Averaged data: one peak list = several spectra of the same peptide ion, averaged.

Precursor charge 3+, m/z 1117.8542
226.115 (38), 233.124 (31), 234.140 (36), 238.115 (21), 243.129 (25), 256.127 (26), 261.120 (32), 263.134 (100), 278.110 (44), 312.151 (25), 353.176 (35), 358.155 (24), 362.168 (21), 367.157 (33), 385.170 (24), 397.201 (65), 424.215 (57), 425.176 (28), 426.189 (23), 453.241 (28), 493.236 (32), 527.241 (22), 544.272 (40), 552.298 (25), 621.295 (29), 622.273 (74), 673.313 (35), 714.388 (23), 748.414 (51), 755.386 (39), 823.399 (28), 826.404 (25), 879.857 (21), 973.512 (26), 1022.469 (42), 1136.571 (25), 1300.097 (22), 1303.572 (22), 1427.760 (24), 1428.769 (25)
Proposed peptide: GYGFPVDNTIGSTPQINTWTDDWIEFYSK
ID confidence: 90%
Cleavages seen: 8 of 28
Order taken from the database: G1-G3, P5-V6, D7-W19, T20-I24, S28-K29
Annotation: 234.140 y2; 397.201 y3; 544.272 y4; 673.313 y5; 1303.572 y10; 278.110 b3; 425.176 b4; 621.295 b6; 527.241 y4-NH3; 1300.097 y22-NH3++; 312.151 PVD internal; 426.189 PVDN internal; 453.241 PQIN internal

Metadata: Sample source (organism): Zea mays. For these spectra the fragmentation method was CID.